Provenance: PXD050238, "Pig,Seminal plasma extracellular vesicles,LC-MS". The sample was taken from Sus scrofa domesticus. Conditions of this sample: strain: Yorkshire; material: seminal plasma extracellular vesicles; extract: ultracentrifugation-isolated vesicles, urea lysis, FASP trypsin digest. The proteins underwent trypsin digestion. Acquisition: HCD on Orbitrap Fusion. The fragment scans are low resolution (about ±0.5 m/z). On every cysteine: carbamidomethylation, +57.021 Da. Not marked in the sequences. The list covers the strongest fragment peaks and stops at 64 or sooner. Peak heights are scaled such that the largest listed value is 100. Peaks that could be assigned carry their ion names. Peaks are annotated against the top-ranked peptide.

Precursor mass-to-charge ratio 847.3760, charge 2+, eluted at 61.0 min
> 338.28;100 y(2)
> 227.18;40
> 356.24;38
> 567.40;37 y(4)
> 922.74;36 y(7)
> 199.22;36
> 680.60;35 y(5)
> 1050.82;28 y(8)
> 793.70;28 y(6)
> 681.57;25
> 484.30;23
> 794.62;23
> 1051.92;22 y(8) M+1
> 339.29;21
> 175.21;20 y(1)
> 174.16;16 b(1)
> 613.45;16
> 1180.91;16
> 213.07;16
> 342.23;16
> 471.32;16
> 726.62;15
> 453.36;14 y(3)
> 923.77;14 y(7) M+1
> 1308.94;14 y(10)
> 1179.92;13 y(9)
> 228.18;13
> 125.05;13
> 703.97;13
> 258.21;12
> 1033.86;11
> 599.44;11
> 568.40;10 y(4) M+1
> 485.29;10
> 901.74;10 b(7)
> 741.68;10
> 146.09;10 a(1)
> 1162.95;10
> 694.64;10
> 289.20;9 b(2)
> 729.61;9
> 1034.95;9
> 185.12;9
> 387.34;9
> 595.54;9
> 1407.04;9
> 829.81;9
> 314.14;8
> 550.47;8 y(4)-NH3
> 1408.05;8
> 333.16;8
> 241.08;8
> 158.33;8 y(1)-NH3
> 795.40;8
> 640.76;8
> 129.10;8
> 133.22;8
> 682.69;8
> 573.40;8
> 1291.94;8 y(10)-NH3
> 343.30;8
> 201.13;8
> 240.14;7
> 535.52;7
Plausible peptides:
- (+42.01)-MDPEEQELLNDYR: near certain, 99%
Mods: acetylation on the N-terminus; Molecular formula: C71H108N18O28S; Calculated monoisotopic mass: 1692.7301 Da; Intensity explained: 43%; Cleavages seen: 12 of 12